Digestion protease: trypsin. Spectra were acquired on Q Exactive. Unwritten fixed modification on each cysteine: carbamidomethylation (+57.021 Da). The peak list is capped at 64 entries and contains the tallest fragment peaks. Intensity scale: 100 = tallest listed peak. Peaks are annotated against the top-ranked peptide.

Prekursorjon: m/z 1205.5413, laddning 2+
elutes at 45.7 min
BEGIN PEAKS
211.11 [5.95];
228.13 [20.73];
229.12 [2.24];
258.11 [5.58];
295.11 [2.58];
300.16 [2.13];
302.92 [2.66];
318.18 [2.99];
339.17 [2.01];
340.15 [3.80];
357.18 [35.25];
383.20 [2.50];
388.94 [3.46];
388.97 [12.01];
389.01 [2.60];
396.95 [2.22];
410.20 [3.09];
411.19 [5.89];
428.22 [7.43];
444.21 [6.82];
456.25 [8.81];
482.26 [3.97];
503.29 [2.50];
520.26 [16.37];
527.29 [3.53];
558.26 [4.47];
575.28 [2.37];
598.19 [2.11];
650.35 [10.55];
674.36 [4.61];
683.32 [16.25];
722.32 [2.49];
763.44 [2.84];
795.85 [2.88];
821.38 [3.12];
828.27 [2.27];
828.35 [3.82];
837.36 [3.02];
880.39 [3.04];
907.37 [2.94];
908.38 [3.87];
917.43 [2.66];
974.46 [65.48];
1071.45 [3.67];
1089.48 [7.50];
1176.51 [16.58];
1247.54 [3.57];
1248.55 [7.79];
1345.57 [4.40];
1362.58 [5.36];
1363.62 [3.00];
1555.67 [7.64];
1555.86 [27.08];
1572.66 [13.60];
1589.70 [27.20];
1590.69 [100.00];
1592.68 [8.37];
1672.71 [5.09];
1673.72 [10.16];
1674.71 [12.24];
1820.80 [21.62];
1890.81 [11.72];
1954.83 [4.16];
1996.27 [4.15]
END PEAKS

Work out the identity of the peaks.
y(5)+ = 520.26 | y(6)+ = 683.32 | y(8)+ = 917.43 | y(9)+ = 974.46 | y(10)+ = 1089.48 | y(11)+ = 1176.51 | y(12)+ = 1247.54 | y(15)+ = 1589.70 | y(18)+ = 1954.83 | b(2)+ = 228.13 | b(3)+ = 357.18 | b(4)+ = 456.25 | b(5)+ = 527.29 | b(6)+ = 674.36 | b(7)+ = 821.38 | b(15)+ = 1590.69 | b(17)+ = 1890.81 | b(2)-NH3+ = 211.11 | b(3)-H2O+ = 339.17 | b(3)-NH3+ = 340.15 | b(15)-H2O+ = 1572.66 | int. EV = 229.12 | int. QE = 258.11 | int. FM(+15.99) = 295.11 | int. EVA = 300.16 | int. VAF = 318.18 | int. QEVA = 428.22

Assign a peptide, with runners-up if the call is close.
1) VQEVAFM(+15.99)PMNASDGPHYGANMK, confident

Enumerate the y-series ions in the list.
y5, y6, y8, y9, y10, y11, y12, y15 and y18.

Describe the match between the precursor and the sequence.
theoretical_mz=1205.5349; error=+5.3 ppm.